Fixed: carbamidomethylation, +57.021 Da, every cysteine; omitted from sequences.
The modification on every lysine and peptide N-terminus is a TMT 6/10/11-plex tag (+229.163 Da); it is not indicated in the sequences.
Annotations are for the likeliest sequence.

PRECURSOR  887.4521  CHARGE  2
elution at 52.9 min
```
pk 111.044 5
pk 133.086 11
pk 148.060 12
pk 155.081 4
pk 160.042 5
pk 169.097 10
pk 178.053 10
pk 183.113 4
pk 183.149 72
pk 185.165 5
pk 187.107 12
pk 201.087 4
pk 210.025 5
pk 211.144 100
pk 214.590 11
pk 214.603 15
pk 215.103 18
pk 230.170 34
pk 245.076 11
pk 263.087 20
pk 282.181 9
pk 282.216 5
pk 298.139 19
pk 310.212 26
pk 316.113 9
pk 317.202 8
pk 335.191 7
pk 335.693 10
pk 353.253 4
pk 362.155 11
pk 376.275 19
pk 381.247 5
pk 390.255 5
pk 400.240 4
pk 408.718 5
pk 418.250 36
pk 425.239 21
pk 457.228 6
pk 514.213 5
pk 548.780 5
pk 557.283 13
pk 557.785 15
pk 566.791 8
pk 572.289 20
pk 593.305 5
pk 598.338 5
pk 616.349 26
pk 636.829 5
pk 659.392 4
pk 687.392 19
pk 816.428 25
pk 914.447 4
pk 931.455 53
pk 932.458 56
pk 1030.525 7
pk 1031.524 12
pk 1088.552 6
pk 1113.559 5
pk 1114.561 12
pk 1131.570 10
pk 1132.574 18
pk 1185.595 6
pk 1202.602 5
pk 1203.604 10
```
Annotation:
148.060	y1 +E
263.087	y2 +D
362.155	y3 +V
572.289	y5 +PL
317.202	b1 +S
418.250	b2 +T
616.349	b4 +PT
687.392	b5 +A
816.428	b6 +E
931.455	b7 +D
1030.525	b8 +V
1131.570	b9 +T
1202.602	b10 +A
245.076	y2-H2O
457.228	y4-H2O
400.240	b2-H2O
598.338	b4-H2O
1113.559	b9-H2O
390.255	a2
659.392	a5
282.181	int(APL)
310.212	int(PLV)
316.113	int(AED)
381.247	int(APLV)
425.239	int(PLVD)
514.213	int(PTAED)
230.170	cleaved tag
932.458	b7 isotope
Matches:
1. STPTAEDVTAPLVDE [near certain, 99%]
Modifications: only the fixed ones; Calculated monoisotopic mass: 1772.8883 Da; Error: +0.8 ppm; Share of listed intensity explained: 49%; Bond coverage: 12 of 14; Precursor neutral mass: 1772.890 Da

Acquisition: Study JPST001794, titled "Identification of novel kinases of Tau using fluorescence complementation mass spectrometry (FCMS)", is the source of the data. organism=Homo sapiens. Experimental condition: treatment: in vitro phosphorylation by ZAP70. Proteins were digested with trypsin.